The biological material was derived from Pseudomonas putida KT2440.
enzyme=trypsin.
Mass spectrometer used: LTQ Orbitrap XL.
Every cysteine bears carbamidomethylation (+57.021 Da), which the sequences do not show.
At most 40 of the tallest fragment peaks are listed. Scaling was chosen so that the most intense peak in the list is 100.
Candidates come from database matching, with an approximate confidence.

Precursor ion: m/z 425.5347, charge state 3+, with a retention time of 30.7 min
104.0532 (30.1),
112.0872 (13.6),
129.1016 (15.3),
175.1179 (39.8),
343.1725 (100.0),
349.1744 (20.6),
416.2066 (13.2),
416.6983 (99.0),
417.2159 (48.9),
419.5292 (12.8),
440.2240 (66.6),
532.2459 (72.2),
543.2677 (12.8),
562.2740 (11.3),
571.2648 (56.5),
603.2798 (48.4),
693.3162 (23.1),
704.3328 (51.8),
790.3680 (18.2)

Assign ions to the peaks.
175.1179 [y1]; 417.2159 [y3]; 532.2459 [y4]; 603.2798 [y5]; 704.3328 [y6]; 343.1725 [b3]; 440.2240 [b4]; 571.2648 [b5]; 543.2677 [a5]; 419.5292 [parent-18^3+]; 104.0532 [Imm-M]; 112.0872 [Imm-R-17]

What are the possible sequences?
RGEPMTADNQR, high

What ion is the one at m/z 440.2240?
What appears at m/z 440.2240 is b4, namely the first 4 residues (RGEP), charge 1+.

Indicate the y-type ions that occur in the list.
y1, y3, y4, y5 and y6.

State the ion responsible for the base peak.
The signal at m/z 343.1725 is annotated b3: the first 3 residues (RGE), charge 1+.

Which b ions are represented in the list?
b3, b4 and b5.